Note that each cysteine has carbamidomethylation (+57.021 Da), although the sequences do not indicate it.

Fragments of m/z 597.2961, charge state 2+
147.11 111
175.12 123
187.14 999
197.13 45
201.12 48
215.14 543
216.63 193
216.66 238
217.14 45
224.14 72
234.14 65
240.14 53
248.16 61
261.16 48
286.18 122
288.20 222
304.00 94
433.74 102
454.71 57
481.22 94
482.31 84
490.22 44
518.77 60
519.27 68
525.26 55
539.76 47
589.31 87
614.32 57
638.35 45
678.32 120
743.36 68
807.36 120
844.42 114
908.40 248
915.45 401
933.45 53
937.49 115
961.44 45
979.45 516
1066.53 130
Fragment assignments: y1 (175.12), y2 (288.20), y5 (678.32), y6 (807.36), y7(2+) (454.71), y8 (979.45), y8(2+) (490.22), b2 (215.14), b3 (286.18), y5-CH4SO (614.32), y7-CH4SO (844.42), y8-CH4SO (915.45), y8-H2O (961.44), y8-H2O(2+) (481.22), b2-H2O (197.13), a2 (187.14)
Putative IDs:
* TLATEM[Oxidation]QDLR (99%)
Formula: C48H84N14O19S | Intensity explained: 62% | Bonds covered: 6 of 9 | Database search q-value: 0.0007 | Measured neutral mass: 1192.578 Da | Order not fixed by the main ion series: T1-L2, M6-D8

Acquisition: Organism: Bos taurus. Proteins were proteolysed with trypsin. Fragmentation was carried out by HCD, with Q Exactive HF as the instrument.